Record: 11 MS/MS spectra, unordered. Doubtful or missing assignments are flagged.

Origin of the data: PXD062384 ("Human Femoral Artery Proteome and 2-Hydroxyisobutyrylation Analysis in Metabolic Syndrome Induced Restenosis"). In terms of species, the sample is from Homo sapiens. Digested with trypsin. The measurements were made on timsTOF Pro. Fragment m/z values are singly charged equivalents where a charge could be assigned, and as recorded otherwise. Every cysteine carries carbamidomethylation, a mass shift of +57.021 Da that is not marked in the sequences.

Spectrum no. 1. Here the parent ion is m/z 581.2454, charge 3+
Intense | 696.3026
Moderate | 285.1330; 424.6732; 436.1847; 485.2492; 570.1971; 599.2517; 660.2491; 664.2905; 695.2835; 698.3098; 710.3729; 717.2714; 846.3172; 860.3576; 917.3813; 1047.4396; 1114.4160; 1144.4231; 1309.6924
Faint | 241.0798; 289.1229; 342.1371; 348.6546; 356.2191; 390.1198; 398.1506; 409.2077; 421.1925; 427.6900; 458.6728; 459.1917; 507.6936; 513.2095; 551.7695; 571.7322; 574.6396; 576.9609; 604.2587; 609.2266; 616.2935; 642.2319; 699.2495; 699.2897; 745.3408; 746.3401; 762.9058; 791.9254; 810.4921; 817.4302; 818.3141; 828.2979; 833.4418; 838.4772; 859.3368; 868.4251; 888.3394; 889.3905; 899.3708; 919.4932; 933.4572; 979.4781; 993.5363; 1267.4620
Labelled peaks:
y5²⁺	348.6546
internal HME	398.1506
y3	436.1847
b8²⁺	459.1917
b4	485.2492
y4	599.2517
b5	616.2935
y5	696.3026
b6	745.3408
b7	860.3576
a8	889.3905
b8-H2O	899.3708
b8	917.3813
Possible identities: {"SLFHMEDGEPYCEK": "99%"}

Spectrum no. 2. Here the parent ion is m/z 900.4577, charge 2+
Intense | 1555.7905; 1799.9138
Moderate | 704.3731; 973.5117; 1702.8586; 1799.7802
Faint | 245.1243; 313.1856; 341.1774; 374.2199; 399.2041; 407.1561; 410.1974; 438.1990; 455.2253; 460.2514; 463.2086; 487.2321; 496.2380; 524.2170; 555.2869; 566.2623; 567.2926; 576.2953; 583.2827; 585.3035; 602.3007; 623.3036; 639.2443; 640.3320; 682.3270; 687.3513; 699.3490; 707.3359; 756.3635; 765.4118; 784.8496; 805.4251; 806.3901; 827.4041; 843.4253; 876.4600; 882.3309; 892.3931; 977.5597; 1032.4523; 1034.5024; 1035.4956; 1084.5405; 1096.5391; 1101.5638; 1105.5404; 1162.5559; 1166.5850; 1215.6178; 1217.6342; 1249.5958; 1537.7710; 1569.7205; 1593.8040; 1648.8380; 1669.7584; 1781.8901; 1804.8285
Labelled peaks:
b2	245.1243
b4	399.2041
internal PGSVN	455.2253
y4	460.2514
b6-H2O	567.2926
internal PGSVNQ	583.2827
b6	585.3035
b7-NH3	682.3270
y6-NH3	687.3513
b7	699.3490
y6	704.3731
y7	805.4251
b8	827.4041
y16-NH3²⁺	843.4253
y8	876.4600
y9	973.5117
y10-NH3	1084.5405
b11	1096.5391
y10	1101.5638
y11	1215.6178
y15-H2O	1537.7710
y15	1555.7905
y16	1702.8586
precursor	1799.9138
Possible identities: {"PFPGSVNQPATPFSPTR": "99%"}

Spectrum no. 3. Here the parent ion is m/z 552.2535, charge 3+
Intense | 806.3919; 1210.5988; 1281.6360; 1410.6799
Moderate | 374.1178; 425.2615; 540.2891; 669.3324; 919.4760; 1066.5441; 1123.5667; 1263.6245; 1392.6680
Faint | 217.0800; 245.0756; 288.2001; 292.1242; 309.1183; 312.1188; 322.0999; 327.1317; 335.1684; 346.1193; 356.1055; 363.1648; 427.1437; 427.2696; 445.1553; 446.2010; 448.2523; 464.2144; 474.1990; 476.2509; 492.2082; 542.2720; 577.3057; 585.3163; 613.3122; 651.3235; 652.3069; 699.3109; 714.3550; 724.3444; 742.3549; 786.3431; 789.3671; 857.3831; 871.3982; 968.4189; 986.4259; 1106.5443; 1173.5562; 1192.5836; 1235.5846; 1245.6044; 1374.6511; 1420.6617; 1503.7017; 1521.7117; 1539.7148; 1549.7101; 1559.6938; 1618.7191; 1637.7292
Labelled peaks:
a2	217.0800
b2	245.0756
y2	288.2001
y5²⁺	335.1684
b3-H2O	356.1055
internal ASGF	363.1648
b3	374.1178
y3	425.2615
b4-H2O	427.1437
b4	445.1553
y4	540.2891
y5-H2O	651.3235
y5-NH3	652.3069
y5	669.3324
y6-NH3	789.3671
y6	806.3919
y7	919.4760
b9-H2O	968.4189
b9	986.4259
y8	1066.5441
y9-NH3	1106.5443
y9	1123.5667
y10-H2O	1192.5836
y10	1210.5988
y11-H2O	1263.6245
y11	1281.6360
y12-H2O	1392.6680
y12	1410.6799
y13-H2O	1521.7117
y13	1539.7148
Possible identities: {"DEEASGFIHEDHLR": "99%"}

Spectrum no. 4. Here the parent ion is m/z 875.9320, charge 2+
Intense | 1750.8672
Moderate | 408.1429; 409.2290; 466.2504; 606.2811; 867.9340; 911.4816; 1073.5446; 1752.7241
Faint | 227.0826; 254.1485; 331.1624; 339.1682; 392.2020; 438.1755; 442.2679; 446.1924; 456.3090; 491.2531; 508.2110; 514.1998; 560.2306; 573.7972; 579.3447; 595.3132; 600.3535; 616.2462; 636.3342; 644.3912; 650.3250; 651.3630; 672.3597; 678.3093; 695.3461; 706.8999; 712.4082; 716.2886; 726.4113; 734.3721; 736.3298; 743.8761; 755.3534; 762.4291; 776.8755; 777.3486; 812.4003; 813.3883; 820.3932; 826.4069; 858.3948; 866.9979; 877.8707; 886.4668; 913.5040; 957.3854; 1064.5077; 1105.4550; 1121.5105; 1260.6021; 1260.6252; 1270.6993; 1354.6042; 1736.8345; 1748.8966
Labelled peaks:
y3-NH3	392.2020
internal YEN[+0.9840]	408.1429
y3	409.2290
y4	466.2504
b4	491.2531
y5	579.3447
b5	606.2811
y12²⁺	695.3461
y6	726.4113
y13²⁺	776.8755
y14²⁺	826.4069
y8	911.4816
y11	1260.6021
precursor	1750.8672
Possible identities: {"VVYEN[+0.9840]AYGQFIGPHR": "99%"}

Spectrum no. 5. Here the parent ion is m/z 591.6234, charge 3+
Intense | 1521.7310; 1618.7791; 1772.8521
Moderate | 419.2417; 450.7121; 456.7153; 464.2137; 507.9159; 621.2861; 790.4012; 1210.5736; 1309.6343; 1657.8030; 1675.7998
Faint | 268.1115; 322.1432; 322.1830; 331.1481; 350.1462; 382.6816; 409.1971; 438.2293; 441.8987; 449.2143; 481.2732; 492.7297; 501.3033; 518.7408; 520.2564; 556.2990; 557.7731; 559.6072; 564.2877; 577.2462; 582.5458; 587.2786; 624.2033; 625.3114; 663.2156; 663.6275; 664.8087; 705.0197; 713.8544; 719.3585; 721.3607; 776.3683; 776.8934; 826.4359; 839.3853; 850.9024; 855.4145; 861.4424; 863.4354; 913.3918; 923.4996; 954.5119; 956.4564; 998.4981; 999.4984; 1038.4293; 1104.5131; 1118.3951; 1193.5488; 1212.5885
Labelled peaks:
y2	322.1830
internal PDH	350.1462
y3	419.2417
internal VPDH	449.2143
b9²⁺	456.7153
b5	464.2137
y13³⁺	507.9159
b11-H2O²⁺	518.7408
y4	556.2990
internal PPDVPD	621.2861
y5	719.3585
y6	790.4012
y7	861.4424
y8	998.4981
y8 isotope	999.4984
y10-NH3	1193.5488
y10	1210.5736
y11	1309.6343
y13	1521.7310
y14	1618.7791
y15-H2O	1657.8030
y15	1675.7998
precursor	1772.8521
Possible identities: {"PGPPDVPDHAAYHPFR": "99%"}

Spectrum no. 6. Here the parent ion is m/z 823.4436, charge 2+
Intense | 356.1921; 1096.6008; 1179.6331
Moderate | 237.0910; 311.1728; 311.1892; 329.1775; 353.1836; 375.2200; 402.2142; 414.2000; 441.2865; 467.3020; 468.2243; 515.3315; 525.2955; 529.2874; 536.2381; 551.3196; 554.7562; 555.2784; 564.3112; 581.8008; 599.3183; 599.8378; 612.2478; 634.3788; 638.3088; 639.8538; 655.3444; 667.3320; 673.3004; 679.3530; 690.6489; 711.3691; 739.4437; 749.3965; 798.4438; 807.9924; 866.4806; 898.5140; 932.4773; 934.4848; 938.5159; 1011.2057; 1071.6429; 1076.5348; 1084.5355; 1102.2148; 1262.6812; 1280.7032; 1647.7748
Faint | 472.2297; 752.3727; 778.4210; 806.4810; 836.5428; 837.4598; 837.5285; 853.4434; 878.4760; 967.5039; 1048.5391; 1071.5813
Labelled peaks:
y2	237.0910
b3	356.1921
internal NLDA	414.2000
b6-NH3	638.3088
b6	655.3444
y8	878.4760
b10	1096.6008
b11-H2O	1179.6331
Possible identities: {"LQNLDALTNLTVLSM": "70%", "none of these": "30%"}

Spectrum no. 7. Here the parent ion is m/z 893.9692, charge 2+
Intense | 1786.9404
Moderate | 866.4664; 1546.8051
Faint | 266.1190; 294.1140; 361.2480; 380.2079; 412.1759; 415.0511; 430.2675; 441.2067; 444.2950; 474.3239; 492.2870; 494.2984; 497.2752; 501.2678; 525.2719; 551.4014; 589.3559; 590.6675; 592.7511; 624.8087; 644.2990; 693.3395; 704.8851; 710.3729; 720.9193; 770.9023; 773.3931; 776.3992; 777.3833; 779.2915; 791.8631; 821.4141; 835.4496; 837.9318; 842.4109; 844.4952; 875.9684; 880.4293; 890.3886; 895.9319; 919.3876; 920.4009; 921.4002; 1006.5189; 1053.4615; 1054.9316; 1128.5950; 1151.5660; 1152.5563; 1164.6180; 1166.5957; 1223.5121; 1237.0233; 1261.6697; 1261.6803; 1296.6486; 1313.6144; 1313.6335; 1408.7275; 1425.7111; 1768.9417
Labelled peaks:
y3	361.2480
y4	474.3239
b4	492.2870
y5	589.3559
y13²⁺	773.3931
y10	1166.5957
b11	1313.6144
y12	1408.7275
Possible identities: {"LQHLEN[-17.0265]ELTHDIITK": "35%", "none of these": "65%"}

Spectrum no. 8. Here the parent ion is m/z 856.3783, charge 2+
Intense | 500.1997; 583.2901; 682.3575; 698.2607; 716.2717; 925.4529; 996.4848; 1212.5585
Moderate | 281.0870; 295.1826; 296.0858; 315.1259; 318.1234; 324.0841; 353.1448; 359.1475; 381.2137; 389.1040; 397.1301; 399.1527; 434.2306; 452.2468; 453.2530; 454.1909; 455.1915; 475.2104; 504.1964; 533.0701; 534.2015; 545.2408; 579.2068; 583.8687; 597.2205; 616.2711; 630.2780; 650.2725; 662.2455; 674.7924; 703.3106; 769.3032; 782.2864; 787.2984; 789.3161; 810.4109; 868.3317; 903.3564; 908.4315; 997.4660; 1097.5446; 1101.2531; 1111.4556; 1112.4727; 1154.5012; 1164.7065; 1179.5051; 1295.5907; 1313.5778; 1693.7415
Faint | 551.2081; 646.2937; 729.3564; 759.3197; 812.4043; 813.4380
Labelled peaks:
y3	381.2137
b4-H2O	399.1527
y4	452.2468
b5	500.1997
y5	583.2901
b6-H2O	597.2205
y6	682.3575
b7-H2O	698.2607
b7	716.2717
a8	759.3197
b8-H2O	769.3032
b8	787.2984
y7	810.4109
y8-NH3	908.4315
y8	925.4529
y9	996.4848
y10	1097.5446
b11-H2O	1111.4556
y11	1212.5585
y12	1295.5907
Possible identities: {"ETADT[-18.0106]DTADQVMASFK": "70%", "ET[-18.0106]ADTDTADQVMASFK": "5%", "ETAD[-18.0106]TDTADQVMASFK": "5%", "none of these": "20%"}
The fragments leave the site open.

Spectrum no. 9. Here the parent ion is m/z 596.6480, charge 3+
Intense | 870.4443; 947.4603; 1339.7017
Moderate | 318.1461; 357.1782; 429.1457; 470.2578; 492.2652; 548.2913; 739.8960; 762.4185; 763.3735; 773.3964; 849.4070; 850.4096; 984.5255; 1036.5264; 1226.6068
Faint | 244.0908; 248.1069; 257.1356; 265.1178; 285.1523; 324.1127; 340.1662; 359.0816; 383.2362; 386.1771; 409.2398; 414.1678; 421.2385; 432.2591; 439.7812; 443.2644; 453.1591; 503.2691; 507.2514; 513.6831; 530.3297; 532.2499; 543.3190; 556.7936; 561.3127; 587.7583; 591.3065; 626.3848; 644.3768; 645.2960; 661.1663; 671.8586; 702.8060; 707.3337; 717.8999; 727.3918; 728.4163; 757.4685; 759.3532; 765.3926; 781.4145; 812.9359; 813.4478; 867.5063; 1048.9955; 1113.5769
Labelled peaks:
b2	265.1178
b3-H2O	318.1461
internal LNQ[+0.9840]	357.1782
y9²⁺	492.2652
y10²⁺	556.7936
y13-H2O²⁺	717.8999
y14²⁺	762.4185
y7	773.3964
y15²⁺	812.9359
y8	870.4443
y11	1226.6068
y12	1339.7017
Possible identities: {"YTAILNQ[+0.9840]IPSHSSSIR": "55%", "YTAILN[+0.9840]QIPSHSSSIR": "45%"}
The fragments leave the site open.

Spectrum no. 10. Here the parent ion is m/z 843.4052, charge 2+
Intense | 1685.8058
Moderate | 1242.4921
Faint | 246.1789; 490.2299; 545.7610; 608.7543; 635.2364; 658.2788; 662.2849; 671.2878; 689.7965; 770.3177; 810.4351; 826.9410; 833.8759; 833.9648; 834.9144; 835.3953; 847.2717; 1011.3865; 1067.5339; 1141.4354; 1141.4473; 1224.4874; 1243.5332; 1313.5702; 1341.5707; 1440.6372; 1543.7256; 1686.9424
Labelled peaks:
y2	246.1789
b5	490.2299
y7	810.4351
y9	1067.5339
b10	1141.4354
b11-H2O	1224.4874
b11	1242.4921
a12	1313.5702
b12	1341.5707
b13	1440.6372
y13	1543.7256
precursor	1685.8058
Possible identities: {"AAAFEEQENETVVVK plus a sodium ion in place of a proton (+21.982 Da), site not determined": "90%"}

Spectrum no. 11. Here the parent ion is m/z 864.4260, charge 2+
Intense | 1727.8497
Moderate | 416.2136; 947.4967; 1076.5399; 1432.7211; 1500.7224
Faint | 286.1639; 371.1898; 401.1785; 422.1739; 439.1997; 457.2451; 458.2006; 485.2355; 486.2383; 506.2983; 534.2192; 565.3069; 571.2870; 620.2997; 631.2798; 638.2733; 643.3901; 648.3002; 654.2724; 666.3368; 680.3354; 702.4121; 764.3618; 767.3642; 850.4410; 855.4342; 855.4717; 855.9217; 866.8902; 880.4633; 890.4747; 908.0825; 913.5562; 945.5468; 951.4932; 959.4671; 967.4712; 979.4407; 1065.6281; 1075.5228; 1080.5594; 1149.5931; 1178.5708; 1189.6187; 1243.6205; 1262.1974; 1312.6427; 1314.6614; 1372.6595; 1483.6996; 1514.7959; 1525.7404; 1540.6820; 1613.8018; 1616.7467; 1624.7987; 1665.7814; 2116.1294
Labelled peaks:
y4	416.2136
a4	457.2451
b4	485.2355
b5-NH3	631.2798
b5	648.3002
y6	654.2724
y7	767.3642
precursor-NH3²⁺	855.9217
y9	967.4712
y10	1080.5594
y11	1243.6205
b11	1312.6427
y12	1372.6595
y13-NH3	1483.6996
y13	1500.7224
y14	1613.8018
precursor	1727.8497
Possible identities: {"NIQEYLSILTDPDGK plus a sodium ion in place of a proton (+21.982 Da), site not determined": "90%"}